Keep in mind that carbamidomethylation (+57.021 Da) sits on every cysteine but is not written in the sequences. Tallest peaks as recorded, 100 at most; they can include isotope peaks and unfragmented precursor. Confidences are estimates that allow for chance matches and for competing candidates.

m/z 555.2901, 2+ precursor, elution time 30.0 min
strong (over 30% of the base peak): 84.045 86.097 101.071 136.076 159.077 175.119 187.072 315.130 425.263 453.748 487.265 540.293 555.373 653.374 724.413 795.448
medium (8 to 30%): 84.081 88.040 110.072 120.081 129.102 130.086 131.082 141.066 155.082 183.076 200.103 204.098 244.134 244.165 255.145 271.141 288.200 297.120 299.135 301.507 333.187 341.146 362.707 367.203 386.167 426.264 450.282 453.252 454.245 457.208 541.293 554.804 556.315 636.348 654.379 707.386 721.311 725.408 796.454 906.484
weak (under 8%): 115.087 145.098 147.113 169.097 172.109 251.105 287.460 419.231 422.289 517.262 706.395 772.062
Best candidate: DAQAAIDHLR
Posterior probability: 99%
Mods: none
Calculated monoisotopic mass: 1108.5625 Da
Explained intensity: 67%
Bonds covered: 8 of 9
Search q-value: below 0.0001
Protein: DUF349 domain-containing protein (OGH68_06205, A0ABY6I2P8)
Location: 68-77
Precursor neutral mass: 1108.566 Da
Peak labels:
- 175.119: y1 +R
- 288.200: y2 +L
- 425.263: y3 +H
- 540.293: y4 +D
- 653.374: y5 +I
- 724.413: y6 +A
- 362.707: y6(2+)
- 795.448: y7 +A
- 187.072: b2 +DA
- 315.130: b3 +Q
- 386.167: b4 +A
- 457.208: b5 +A
- 636.348: y5-NH3
- 706.395: y6-H2O
- 707.386: y6-NH3
- 906.484: y8-NH3
- 453.252: y8-H2O(2+)
- 453.748: y8-NH3(2+)
- 297.120: b3-H2O
- 88.040: a1
- 159.077: a2
- 172.109: internal-AQ-CO
- 200.103: internal-AQ
- 271.141: internal-AQA
- 84.045: immonium Q-NH3
- 86.097: immonium L/I
- 101.071: immonium Q
- 110.072: immonium H
- 426.264: y3+i
- 541.293: y4+i
- 654.379: y5+i
- 796.454: y7+i

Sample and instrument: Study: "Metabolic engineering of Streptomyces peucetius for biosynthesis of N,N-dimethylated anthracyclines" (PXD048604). The sample is from Streptomyces peucetius subsp. caesius. The peptides come from proteins digested with trypsin. Instrument: Q Exactive HF; fragmentation: HCD.